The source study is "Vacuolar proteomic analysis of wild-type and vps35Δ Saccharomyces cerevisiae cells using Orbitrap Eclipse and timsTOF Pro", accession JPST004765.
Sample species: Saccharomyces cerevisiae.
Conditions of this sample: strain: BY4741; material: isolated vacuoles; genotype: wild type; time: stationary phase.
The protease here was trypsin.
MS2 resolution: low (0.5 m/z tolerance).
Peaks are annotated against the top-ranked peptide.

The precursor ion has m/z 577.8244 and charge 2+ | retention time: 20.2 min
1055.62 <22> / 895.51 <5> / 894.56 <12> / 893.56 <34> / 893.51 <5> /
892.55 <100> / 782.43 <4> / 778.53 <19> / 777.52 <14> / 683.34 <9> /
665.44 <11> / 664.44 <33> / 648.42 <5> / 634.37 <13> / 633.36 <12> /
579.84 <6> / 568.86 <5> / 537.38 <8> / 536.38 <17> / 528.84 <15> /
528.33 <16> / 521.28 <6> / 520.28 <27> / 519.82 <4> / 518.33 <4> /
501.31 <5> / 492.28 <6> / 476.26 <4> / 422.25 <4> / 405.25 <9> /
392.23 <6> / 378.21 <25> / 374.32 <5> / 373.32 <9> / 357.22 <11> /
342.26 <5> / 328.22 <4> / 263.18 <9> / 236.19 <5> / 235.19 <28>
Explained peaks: 373.32 is y3 +ILK, 536.38 is y4 +Y, 664.44 is y5 +Q, 777.52 is y6 +L, 892.55 is y7 +D, 1055.62 is y8 +Y, 528.33 is y8^2+, 263.18 is b2 +VY, 378.21 is b3 +D, 782.43 is b6 +LQY, 895.51 is b7 +I, 518.33 is y4-H2O, 235.19 is a2, 568.86 is precursor-H2O^2+, 537.38 is y4 iso1, 665.44 is y5 iso1, 893.51 is y7 iso1
Rank 1: VYDLQYILK, 99%
Elemental formula: C56H87N11O15
Matched intensity: 58%
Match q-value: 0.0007
Organism: Saccharomyces cerevisiae
Peptide ends: one end was not made by the enzyme
Order taken from the database: L8-K9